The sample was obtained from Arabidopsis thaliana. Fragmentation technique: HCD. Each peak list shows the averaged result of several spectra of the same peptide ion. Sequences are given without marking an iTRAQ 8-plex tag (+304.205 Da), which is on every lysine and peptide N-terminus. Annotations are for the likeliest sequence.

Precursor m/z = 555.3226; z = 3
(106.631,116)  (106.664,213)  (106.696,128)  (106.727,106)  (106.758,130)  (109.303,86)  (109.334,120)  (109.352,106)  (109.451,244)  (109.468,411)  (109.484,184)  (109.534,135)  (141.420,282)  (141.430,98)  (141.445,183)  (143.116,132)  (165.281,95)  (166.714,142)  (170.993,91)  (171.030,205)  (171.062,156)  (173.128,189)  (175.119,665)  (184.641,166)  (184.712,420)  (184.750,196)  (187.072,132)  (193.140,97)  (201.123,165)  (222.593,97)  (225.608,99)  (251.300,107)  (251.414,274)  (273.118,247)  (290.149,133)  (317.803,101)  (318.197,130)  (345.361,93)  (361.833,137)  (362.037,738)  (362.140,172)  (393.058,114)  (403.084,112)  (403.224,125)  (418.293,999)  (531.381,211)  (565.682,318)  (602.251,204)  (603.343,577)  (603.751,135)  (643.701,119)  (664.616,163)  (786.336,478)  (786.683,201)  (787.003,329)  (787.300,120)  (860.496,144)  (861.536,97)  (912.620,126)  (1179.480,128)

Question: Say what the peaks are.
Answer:
y1: 175.119
y2-NH3: 273.118
y2: 290.149
y3: 403.224
b1: 418.293
b2: 531.381
y5: 603.343
y8: 860.496

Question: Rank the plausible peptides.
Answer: LLSGESGISLIDR 99%

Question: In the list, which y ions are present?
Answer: y1, y2, y3, y5 and y8.

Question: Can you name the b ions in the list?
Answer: b1 and b2.

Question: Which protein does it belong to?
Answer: 3-oxoacyl-[acyl-carrier-protein] synthase I, chloroplastic (KAS1, P52410), residues 85 to 97.